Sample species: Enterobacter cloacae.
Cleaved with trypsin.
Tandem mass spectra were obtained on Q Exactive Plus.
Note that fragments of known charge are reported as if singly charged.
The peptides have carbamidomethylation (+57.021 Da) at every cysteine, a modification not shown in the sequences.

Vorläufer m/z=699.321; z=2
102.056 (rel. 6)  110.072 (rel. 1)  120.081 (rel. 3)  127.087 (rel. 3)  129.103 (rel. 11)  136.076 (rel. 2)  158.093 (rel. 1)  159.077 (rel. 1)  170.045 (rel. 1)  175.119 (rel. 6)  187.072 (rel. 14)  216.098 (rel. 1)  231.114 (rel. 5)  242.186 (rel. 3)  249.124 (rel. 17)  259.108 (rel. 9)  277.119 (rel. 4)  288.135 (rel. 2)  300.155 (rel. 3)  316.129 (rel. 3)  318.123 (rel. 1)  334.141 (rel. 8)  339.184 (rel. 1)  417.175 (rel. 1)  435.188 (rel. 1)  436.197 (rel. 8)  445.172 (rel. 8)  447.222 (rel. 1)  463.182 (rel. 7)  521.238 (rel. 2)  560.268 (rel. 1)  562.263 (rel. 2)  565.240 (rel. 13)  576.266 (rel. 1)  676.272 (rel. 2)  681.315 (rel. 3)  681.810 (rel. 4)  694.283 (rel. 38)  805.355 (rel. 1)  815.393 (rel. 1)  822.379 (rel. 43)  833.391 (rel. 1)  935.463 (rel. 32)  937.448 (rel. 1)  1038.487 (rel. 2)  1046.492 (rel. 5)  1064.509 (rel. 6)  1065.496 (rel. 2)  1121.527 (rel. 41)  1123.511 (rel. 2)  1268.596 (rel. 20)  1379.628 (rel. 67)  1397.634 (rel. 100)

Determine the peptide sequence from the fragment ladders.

With m/z 699.321 and charge 2+, the precursor has a neutral mass of 1396.627 Da.

For the y series, read from the C-terminus and start from water plus a proton (19.018):
y1 175.119: +156.101 = R
y3 436.197: +261.078 = possibly C(+57.02) + T, or M(+15.99) + N (order not shown)
y4 565.240: +129.043 = E
y5 694.283: +129.043 = E
y6 822.379: +128.096 = K
y7 935.463: +113.084 = L/I
y8 1064.509: +129.046 = E
y9 1121.527: +57.018 = G
y10 1268.596: +147.069 = F
From the last y ion to the whole peptide (MH+): 129.04 = E

b series, N-terminal residue first, counted from a proton (1.007):
b2 277.119: +276.112 = possibly E + F (order not shown)
b3 334.141: +57.022 = G
b4 463.182: +129.041 = E
b5 576.266: +113.084 = L/I

That gives EFGELKEE<261.078>R; these steps do not settle the rest. I and L are not distinguished.

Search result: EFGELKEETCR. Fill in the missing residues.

- TC[Carbamidomethyl]: calculated 261.078, observed 261.078
Peptide mass: 1396.629 Da (calculated).

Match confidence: almost certain, 99%
Assignments: 102.056 [a1]; 120.081 [immonium F]; 158.093 [y1-NH3]; 159.077 [internal-GE-CO]; 175.119 [y1]; 187.072 [internal-GE]; 242.186 [internal-LK]; 249.124 [a2]; 259.108 [b2-H2O]; 277.119 [b2]; 300.155 [internal-GEL]; 316.129 [b3-H2O]; 318.123 [y2-NH3]; 334.141 [b3]; 435.188 [a4]; 436.197 [y3]; 445.172 [b4-H2O]; 447.222 [internal-FGEL]; 463.182 [b4]; 565.240 [y4]; 576.266 [b5]; 676.272 [y5-H2O]; 694.283 [y5]; 805.355 [y6-NH3]; 815.393 [b7-H2O]; 822.379 [y6]; 935.463 [y7]; 1046.492 [y8-H2O]; 1064.509 [y8]; 1121.527 [y9]; 1268.596 [y10]; 1397.634 [precursor]